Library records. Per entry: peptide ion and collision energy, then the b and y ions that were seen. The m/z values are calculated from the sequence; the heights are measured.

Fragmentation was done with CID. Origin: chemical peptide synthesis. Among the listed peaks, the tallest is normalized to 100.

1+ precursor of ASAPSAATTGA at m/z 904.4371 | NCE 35
327.1663 / 13 b4
485.2354 / 2 b6
491.2460 / 3 y6
556.2725 / 27 b7
657.3203 / 38 b8
675.3308 / 100 y8
746.3679 / 30 y9
758.3679 / 45 b9
815.3893 / 32 b10
833.4000 / 3 y10

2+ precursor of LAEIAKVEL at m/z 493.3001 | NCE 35
185.1284 / 37 b2
261.1445 / 6 y2
314.1711 / 34 b3
360.2129 / 16 y3
363.2314 / 2 b7^2
401.2395 / 13 y7^2
427.2551 / 100 b4
436.7580 / 12 y8^2
488.3079 / 15 y4
498.2922 / 4 b5
559.3450 / 75 y5
626.3872 / 7 b6
672.4291 / 52 y6
725.4556 / 23 b7
801.4716 / 80 y7
854.4982 / 55 b8
872.5088 / 8 y8

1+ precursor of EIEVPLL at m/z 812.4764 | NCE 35
342.2387 / 100 y3
372.1765 / 13 b3
441.3072 / 8 y4
471.2449 / 26 b4
568.2977 / 5 b5
570.3497 / 4 y5
681.3818 / 24 b6

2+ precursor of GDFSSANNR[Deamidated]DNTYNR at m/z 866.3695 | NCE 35
289.1619 / 23 y2
320.1241 / 3 b3
407.1561 / 9 b4
452.2252 / 49 y3
475.7018 / 7 b9^2
494.1881 / 6 b5
553.2729 / 54 y4
565.2253 / 19 b6
584.2605 / 1 y9^2
619.7791 / 1 y10^2
663.2951 / 16 y11^2
667.3158 / 56 y5
679.2682 / 16 b7
706.8111 / 36 y12^2
780.3453 / 36 y13^2
782.3428 / 100 y6
793.3111 / 12 b8
837.8588 / 2 y14^2
939.4279 / 38 y7
950.3962 / 16 b9
1053.4708 / 48 y8
1065.4232 / 22 b10
1167.5138 / 71 y9
1179.4661 / 14 b11
1238.5509 / 36 y10
1280.5138 / 14 b12
1325.5829 / 27 y11
1412.6149 / 4 y12
1443.5771 / 13 b13
1557.6200 / 11 b14

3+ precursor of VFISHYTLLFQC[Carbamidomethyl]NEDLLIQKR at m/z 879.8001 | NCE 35
272.6819 / 1 y4^2
303.2139 / 4 y2
360.2282 / 4 b3
374.1949 / 3 b6^2
385.7660 / 14 y6^2
424.7187 / 2 b7^2
431.2725 / 17 y3
443.2794 / 5 y7^2
447.2602 / 3 b4
481.2607 / 7 b8^2
507.8008 / 2 y8^2
537.8027 / 5 b9^2
544.3566 / 24 y4
564.8222 / 5 y9^2
584.3191 / 12 b5
611.3370 / 5 b10^2
644.8375 / 19 y10^2
657.4406 / 18 y5
675.3663 / 5 b11^2
708.8668 / 13 y11^2
747.3824 / 25 b6
755.3816 / 9 b12^2
770.5247 / 28 y6
782.4011 / 47 y12^2
812.4030 / 7 b13^2
838.9431 / 28 y13^2
848.4301 / 64 b7
885.5516 / 11 y7
895.4851 / 15 y14^2
934.4378 / 7 b15^2
946.0089 / 58 y15^2
961.5142 / 19 b8
990.9799 / 7 b16^2
1014.5942 / 12 y8
1027.5406 / 100 y16^2
1047.5219 / 8 b17^2
1074.5983 / 35 b9
1096.0701 / 22 y17^2
1104.0640 / 9 b18^2
1128.6372 / 19 y9
1139.5861 / 94 y18^2
1168.0931 / 9 b19^2
1196.1281 / 69 y19^2
1221.6666 / 15 b10
1232.1406 / 8 b20^2
1269.6624 / 4 y20^2
1288.6678 / 19 y10
1349.7252 / 7 b11
1416.7263 / 8 y11
1509.7559 / 1 b12
1623.7988 / 2 b13
1752.8414 / 2 b14
1867.8684 / 4 b15

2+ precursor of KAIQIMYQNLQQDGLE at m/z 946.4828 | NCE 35
313.2234 / 4 b3
318.1660 / 1 y3
433.1929 / 5 y4
441.2820 / 5 b4
554.3661 / 26 b5
561.2515 / 19 y5
602.3314 / 2 b10^2
666.3607 / 3 b11^2
685.4066 / 51 b6
689.3101 / 25 y6
730.3900 / 6 b12^2
787.9034 / 23 b13^2
802.3941 / 13 y7
816.4141 / 41 b14^2
848.4698 / 50 b7
872.9562 / 100 b15^2
916.4371 / 28 y8
976.5284 / 40 b8
1044.4956 / 30 y9
1090.5714 / 17 b9
1203.6554 / 58 b10
1207.5590 / 45 y10
1331.7140 / 51 b11
1338.5995 / 27 y11
1451.6835 / 9 y12
1459.7726 / 23 b12
1574.7996 / 5 b13
1579.7421 / 10 y13
1631.8210 / 2 b14
1692.8262 / 2 y14

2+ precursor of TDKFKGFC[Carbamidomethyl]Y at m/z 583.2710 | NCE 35
182.0812 / 3 y1
217.0819 / 6 b2
342.1118 / 29 y2
345.1768 / 8 b3
412.7187 / 2 b7^2
475.2336 / 100 y7^2
489.1802 / 2 y3
492.2453 / 52 b4
532.7471 / 17 y8^2
546.2017 / 5 y4
620.3402 / 14 b5
674.2966 / 24 y5
677.3617 / 4 b6
821.3651 / 58 y6
824.4301 / 18 b7
949.4600 / 15 y7
984.4608 / 6 b8

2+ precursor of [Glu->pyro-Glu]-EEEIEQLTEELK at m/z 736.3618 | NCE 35
241.0819 / 7 b2
260.1969 / 8 y2
370.1245 / 26 b3
389.2395 / 17 y3
483.2086 / 49 b4
518.2820 / 43 y4
551.8032 / 7 y9^2
612.2512 / 37 b5
616.3245 / 10 y10^2
619.3297 / 87 y5
740.3098 / 7 b6
853.3938 / 72 b7
860.4724 / 66 y7
954.4415 / 33 b8
989.5150 / 100 y8
1083.4840 / 4 b9
1102.5990 / 7 y9
1212.5266 / 15 b10
1325.6107 / 42 b11

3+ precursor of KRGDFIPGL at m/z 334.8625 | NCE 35
132.1019 / 7 y1
189.1234 / 3 y2
286.1761 / 6 y3
302.6637 / 1 b5^2
359.2057 / 11 b6^2
407.7321 / 12 b7^2
436.2429 / 100 b8^2

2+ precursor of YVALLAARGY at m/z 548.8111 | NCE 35
182.0812 / 6 y1
239.1026 / 25 y2
263.1390 / 33 b2
325.6847 / 1 y6^2
334.1761 / 34 b3
382.2267 / 2 y7^2
395.2037 / 28 y3
417.7452 / 8 y8^2
429.7634 / 13 b8^2
447.2602 / 48 b4
458.2742 / 8 b9^2
466.2408 / 63 y4
467.2794 / 14 y9^2
537.2780 / 90 y5
560.3442 / 38 b5
631.3813 / 42 b6
650.3621 / 90 y6
702.4185 / 19 b7
763.4461 / 32 y7
834.4832 / 100 y8
858.5196 / 66 b8
915.5411 / 18 b9
933.5516 / 1 y9

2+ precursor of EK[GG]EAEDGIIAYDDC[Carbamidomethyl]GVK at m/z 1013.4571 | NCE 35
372.1878 / 5 b2
463.2333 / 16 y4
464.1975 / 2 y8^2
501.2303 / 6 b3
572.2675 / 2 b4
578.2603 / 16 y5
693.2872 / 30 y6
701.3101 / 3 b5
763.3456 / 1 y14^2
816.3370 / 11 b6
856.3505 / 49 y7
873.3585 / 2 b7
927.3876 / 100 y8
940.4044 / 4 b16^2
948.9359 / 8 y16^2
986.4425 / 23 b8
1040.4717 / 77 y9
1099.5266 / 25 b9
1153.5558 / 9 y10
1170.5637 / 13 b10
1210.5773 / 45 y11
1325.6042 / 29 y12
1333.6271 / 10 b11
1448.6539 / 6 b12
1454.6467 / 14 y13
1525.6840 / 16 y14
1563.6809 / 6 b13
1654.7264 / 13 y15
1723.7115 / 1 b14
1879.8014 / 2 b16

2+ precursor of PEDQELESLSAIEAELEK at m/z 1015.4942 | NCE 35
342.1296 / 14 b3
389.2395 / 11 y3
470.1881 / 14 b4
495.2611 / 3 y9^2
518.2820 / 7 y4
551.8032 / 4 y10^2
589.3192 / 14 y5
595.3192 / 2 y11^2
599.2308 / 13 b5
659.8405 / 1 y12^2
712.3148 / 25 b6
716.3825 / 6 y13^2
718.3618 / 33 y6
831.4458 / 30 y7
841.3574 / 21 b7
844.9331 / 5 y15^2
902.4829 / 53 y8
928.3894 / 12 b8
966.9678 / 5 y17^2
989.5150 / 100 y9
1041.4735 / 19 b9
1102.5990 / 31 y10
1128.5055 / 10 b10
1189.6311 / 56 y11
1199.5426 / 14 b11
1312.6267 / 13 b12
1318.6737 / 43 y12
1431.7577 / 24 y13
1441.6693 / 6 b13
1512.7064 / 13 b14
1560.8003 / 3 y14
1641.7490 / 7 b15
1688.8589 / 6 y15
1754.8330 / 5 b16
1803.8859 / 3 y16
1883.8756 / 10 b17